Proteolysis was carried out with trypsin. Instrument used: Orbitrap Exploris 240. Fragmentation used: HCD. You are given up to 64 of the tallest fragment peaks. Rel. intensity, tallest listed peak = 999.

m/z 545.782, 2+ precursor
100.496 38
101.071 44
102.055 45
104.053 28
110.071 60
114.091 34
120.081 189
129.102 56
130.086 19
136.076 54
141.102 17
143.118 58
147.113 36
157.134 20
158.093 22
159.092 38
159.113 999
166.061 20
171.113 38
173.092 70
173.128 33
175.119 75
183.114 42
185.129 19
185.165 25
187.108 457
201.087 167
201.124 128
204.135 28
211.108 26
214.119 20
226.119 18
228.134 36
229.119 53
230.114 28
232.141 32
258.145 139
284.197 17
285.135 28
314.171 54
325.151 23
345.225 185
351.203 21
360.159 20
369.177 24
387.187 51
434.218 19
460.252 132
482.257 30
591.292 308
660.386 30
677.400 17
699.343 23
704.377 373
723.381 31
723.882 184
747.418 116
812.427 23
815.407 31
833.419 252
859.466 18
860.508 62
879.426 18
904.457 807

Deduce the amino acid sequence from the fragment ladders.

The precursor has m/z 545.782 and charge 2+, which gives a neutral mass of 1089.549 Da.

Starting from water plus a proton (19.018), the y series reads from the C-terminus:
y1 175.119: +156.101 = R
y2 232.141: +57.022 = G
y3 345.225: +113.084 = L/I
y4 460.252: +115.027 = D
y5 591.292: +131.040 = M
y6 704.377: +113.085 = L/I
y7 833.419: +129.042 = E
y8 904.457: +71.038 = A
Subtract the last y ion from the whole peptide (MH+): 186.10 = tentatively S + V, order unknown

b series, read from the N-terminus, beginning at a proton (1.007):
b2 187.108: +186.101 = tentatively S + V, order unknown
b3 258.145: +71.037 = A
b4 387.187: +129.042 = E

Together the steps give <gap 186.101>AELMDLGR, with each open stretch written as its mass. Mass does not tell L from I, so L stands for either.

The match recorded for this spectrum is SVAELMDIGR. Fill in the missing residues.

186.101: SV, 186.100 by calculation
Peptide mass: 1089.549 Da (calculated).

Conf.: near certain
Fragment matches: [(102.055, "immonium E"), (104.053, "immonium M"), (143.118, "internal-VA-28"), (158.093, "y1-17"), (159.113, "a2"), (171.113, "internal-VA"), (173.092, "internal-AE-28"), (175.119, "y1"), (187.108, "b2"), (201.087, "internal-AE"), (201.124, "internal-DI-28"), (229.119, "internal-DI"), (232.141, "y2"), (258.145, "b3"), (314.171, "internal-AEL"), (345.225, "y3"), (360.159, "internal-LMD"), (369.177, "b4-18"), (387.187, "b4"), (460.252, "y4"), (482.257, "b5-18"), (591.292, "y5"), (704.377, "y6"), (815.407, "y7-18"), (833.419, "y7"), (904.457, "y8")]